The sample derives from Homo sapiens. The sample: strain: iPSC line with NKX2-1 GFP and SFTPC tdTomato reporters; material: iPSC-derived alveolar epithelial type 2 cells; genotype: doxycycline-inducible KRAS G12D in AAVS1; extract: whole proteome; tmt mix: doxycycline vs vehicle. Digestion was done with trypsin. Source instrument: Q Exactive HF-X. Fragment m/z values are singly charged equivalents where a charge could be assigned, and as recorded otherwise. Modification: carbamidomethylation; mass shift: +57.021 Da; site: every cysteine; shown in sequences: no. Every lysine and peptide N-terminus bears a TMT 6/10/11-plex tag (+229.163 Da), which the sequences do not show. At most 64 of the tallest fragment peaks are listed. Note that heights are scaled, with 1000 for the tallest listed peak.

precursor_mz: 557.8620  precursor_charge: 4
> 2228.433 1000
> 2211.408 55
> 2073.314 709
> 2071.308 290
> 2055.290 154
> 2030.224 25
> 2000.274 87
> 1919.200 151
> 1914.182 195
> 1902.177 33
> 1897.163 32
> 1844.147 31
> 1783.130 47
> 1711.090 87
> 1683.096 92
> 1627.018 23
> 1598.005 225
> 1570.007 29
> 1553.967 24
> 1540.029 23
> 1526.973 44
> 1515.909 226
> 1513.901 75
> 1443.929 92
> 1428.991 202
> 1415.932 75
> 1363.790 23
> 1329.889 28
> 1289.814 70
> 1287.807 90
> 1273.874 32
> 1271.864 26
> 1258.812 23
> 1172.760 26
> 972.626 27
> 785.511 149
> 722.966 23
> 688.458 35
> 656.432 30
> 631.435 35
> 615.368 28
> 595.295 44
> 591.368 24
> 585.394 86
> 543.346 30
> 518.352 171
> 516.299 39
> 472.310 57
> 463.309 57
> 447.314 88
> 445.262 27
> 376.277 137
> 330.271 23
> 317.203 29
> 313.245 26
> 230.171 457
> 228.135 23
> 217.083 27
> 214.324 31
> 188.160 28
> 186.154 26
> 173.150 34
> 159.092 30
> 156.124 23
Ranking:
- SQAVKKNPGIAAK (prob. 0.99)
Mods: only the fixed ones | Calculated mass: 2227.4188 Da | Error: +0.1 ppm | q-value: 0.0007 | Species: Homo sapiens | Precursor neutral mass: 2227.419 Da | Order not shown by the fragments: none
Peak annotations: 2228.43 precursor; 230.17 tag ion; 1598.01 b9; 518.35 y3; 785.51 y6; 376.28 y1; 1443.93 b7; 1683.10 a10; 447.31 y2; 1711.09 b10; 1415.93 a7; 516.30 b3; 631.44 y4; 688.46 y5; 317.20 b1; 1570.01 a9; 1329.89 b6; 615.37 b4; 972.63 b5; 445.26 b2